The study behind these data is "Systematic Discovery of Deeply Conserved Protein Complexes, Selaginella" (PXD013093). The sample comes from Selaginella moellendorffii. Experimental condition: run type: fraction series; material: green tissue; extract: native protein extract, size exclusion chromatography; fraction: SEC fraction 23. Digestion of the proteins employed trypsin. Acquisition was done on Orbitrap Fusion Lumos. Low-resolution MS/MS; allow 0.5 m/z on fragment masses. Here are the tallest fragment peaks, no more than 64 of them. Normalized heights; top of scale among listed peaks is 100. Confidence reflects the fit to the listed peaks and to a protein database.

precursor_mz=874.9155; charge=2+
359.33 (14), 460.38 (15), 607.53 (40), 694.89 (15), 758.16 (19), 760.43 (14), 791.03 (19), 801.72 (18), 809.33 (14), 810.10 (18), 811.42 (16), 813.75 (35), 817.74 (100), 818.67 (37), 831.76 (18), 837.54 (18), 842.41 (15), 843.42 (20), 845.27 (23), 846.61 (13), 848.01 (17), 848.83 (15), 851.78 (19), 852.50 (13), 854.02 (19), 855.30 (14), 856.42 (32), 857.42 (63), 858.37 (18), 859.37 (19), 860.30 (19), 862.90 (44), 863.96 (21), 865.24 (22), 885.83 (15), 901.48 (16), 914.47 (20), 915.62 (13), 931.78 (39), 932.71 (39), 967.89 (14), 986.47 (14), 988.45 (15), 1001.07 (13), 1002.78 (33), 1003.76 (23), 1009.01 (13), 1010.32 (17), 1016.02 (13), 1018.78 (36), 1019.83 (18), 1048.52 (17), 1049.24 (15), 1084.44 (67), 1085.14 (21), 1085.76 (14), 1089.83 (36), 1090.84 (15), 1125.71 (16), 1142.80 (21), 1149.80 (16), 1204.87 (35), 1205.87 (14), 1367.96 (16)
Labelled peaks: 359.33 y(3) +SPR; 460.38 y(4) +T; 607.53 y(5) +F; 817.74 y(7) +PI; 931.78 y(8) +N; 1018.78 y(9) +S; 1089.83 y(10) +A; 1204.87 y(11) +D; 1367.96 y(12) +Y; 758.16 y(13) 2+ +F; 801.72 y(14) 2+ +S; 1142.80 b(10); 1125.71 b(10)-NH3; 1019.83 y(9) M+1; 1090.84 y(10) M+1; 1205.87 y(11) M+1
Candidate: FSFYDASNPIFTSPR - confident, 99%
Modifications: none; Molecular formula: C82H113N19O24; Explained intensity: 31%; Neutral mass: 1747.816 Da; Order not fixed by the main ion series: P9-I10, S13-R15